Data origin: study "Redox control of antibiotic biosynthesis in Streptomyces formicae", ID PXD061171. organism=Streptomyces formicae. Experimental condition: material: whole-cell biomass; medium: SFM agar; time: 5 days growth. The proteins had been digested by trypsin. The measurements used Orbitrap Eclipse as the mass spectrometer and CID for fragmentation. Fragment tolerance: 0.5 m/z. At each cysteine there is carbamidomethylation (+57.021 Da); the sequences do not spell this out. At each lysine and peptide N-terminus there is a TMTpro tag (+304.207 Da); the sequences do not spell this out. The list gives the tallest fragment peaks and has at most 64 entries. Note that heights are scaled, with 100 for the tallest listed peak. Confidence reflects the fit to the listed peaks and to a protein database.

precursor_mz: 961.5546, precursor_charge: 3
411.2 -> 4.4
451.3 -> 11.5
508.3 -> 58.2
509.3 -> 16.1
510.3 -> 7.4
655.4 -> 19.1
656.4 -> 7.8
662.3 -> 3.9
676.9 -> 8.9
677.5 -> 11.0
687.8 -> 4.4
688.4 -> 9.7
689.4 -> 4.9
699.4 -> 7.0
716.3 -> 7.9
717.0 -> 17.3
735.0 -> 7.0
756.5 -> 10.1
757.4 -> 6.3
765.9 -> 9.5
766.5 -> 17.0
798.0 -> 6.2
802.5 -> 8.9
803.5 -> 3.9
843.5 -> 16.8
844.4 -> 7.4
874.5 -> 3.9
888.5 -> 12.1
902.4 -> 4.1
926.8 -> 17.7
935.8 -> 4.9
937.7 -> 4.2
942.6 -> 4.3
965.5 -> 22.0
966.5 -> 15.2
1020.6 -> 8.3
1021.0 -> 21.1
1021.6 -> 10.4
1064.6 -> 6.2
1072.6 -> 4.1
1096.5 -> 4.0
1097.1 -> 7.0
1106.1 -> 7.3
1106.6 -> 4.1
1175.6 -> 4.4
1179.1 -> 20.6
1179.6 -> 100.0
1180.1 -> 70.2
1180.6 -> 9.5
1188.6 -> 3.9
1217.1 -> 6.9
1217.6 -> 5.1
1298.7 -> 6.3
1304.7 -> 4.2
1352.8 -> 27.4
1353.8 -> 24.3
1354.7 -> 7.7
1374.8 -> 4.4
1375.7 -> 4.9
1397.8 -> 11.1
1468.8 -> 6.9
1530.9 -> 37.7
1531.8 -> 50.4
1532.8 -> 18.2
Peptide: IGVDLYPLQAGVPLAEVSTFGK, probability 0.99
Mass error: -1.1 ppm | Explained intensity: 52% | Backbone bonds with an ion: 13 of 21 | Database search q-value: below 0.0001 | Protein match: 5-keto-2-deoxygluconokinase (KY5_2886c, A0A291Q8Z2)
Labelled peaks: 451.3 y1 | 508.3 y2 | 509.3 y2 iso1 | 655.4 y3 | 656.4 y3 iso1 | 676.9 y10^2 | 689.4 b4 | 716.3 b11^2 | 756.5 y4 | 757.4 y4 iso1 | 765.9 b12^2 | 802.5 b5 | 803.5 b5 iso1 | 843.5 y5 | 844.4 y5 iso1 | 942.6 y6 | 965.5 b6 | 966.5 b6 iso1 | 1021.0 b17^2 | 1175.6 b8 | 1179.6 b20-H2O^2 | 1352.8 y10 | 1353.8 y10 iso1 | 1374.8 b10 | 1530.9 b12